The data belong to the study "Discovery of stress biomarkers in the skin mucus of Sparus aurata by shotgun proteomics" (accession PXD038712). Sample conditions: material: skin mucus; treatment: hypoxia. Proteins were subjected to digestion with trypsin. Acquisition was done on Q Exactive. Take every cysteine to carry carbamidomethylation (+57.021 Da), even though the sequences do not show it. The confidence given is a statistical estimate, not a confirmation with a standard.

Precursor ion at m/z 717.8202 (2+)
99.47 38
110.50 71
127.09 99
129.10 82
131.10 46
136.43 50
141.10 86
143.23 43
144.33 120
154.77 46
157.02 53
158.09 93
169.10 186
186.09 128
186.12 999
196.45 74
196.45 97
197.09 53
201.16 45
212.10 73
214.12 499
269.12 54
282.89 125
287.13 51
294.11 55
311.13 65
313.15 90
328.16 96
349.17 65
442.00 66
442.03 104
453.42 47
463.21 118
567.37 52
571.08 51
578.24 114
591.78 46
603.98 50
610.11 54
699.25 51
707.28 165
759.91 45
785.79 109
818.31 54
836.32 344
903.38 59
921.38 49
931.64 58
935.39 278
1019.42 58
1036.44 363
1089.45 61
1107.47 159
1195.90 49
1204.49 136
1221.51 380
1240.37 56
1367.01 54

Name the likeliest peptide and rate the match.
#1 NVNATVEEDNSDK, 99%

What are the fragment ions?
y3 (349.17), y4 (463.21), y5 (578.24), y6 (707.28), y7 (836.32), y8 (935.39), y9 (1036.44), y10 (1107.47), y11 (1221.51), b2 (214.12), b3 (328.16), y1-H2O (129.10), y7-H2O (818.31), y9-NH3 (1019.42), y10-H2O (1089.45), y11-NH3 (1204.49), b2-NH3 (197.09), b3-NH3 (311.13), a2 (186.12), internal NA-CO (158.09), internal NA (186.09), internal NAT-H2O (269.12), internal NAT (287.13)